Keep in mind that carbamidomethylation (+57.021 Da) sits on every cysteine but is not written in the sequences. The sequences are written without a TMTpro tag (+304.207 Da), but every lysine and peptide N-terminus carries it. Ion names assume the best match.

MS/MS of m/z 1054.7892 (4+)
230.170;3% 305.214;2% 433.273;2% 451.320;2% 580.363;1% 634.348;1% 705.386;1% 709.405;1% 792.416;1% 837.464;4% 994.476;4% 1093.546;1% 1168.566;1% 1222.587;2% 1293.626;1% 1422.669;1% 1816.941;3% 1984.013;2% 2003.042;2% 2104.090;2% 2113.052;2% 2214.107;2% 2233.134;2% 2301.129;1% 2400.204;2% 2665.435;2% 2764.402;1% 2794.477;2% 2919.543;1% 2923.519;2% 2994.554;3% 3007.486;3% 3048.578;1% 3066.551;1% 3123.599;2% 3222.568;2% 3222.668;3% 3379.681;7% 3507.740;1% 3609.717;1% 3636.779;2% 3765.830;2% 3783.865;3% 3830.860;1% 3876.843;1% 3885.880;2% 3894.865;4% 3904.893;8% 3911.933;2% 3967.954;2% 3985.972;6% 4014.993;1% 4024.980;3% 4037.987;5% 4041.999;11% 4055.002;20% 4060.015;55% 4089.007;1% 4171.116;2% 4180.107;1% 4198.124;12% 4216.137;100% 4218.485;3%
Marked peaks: 451.320 [y1+ +K], 580.363 [y2+ +E], 709.405 [y3+ +E], 837.464 [y4+ +Q], 1168.566 [y7+ +DTD], 1816.941 [y10+ +SKE], 2003.042 [y12+ +SV], 2104.090 [y13+ +T], 2233.134 [y14+ +E], 2665.435 [y15+ +K], 2794.477 [y16+ +E], 2923.519 [y17+ +E], 2994.554 [y18+ +A], 3123.599 [y19+ +E], 3222.668 [y20+ +V], 3783.865 [y26+], 433.273 [b1+ +Q], 634.348 [b3+ +SN], 705.386 [b4+ +A], 792.416 [b5+ +S], 994.476 [b7+ +SD], 1093.546 [b8+ +V], 1222.587 [b9+ +E], 1293.626 [b10+ +A], 1422.669 [b11+ +E], 1984.013 [b13+ +EK], 2113.052 [b14+ +E], 2214.107 [b15+ +T], 2301.129 [b16+ +S], 2400.204 [b17+ +V], 2919.543 [b19+ +SK], 3048.578 [b20+ +E], 3379.681 [b23+ +DTD], 3507.740 [b24+ +Q], 3636.779 [b25+ +E], 3765.830 [b26+ +E], 4216.137 [prec+], 305.214 [cleaved tag]
Candidate peptides:
* QSNASSDVEAEEKETSVSKEDTDQEEK (0.99)
Mods: only the fixed ones; Molecular formula: C150[13C]28H291N37[15N]8O70; Theoretical neutral mass: 4215.1297 Da; Error: -0.5 ppm; Backbone bonds with an ion: 21 of 26; Protein's organism: Rattus norvegicus

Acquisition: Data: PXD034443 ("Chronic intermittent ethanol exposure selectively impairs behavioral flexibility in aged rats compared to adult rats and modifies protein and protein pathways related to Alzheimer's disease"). Derived from Rattus norvegicus. Recorded for this sample: material: hippocampus; time: young adult (8 weeks old at start); tmt mix: ethanol gavage and water gavage rats; fraction: 10. The protein sample was treated with trypsin for digestion. The instrument in this experiment was Q Exactive HF.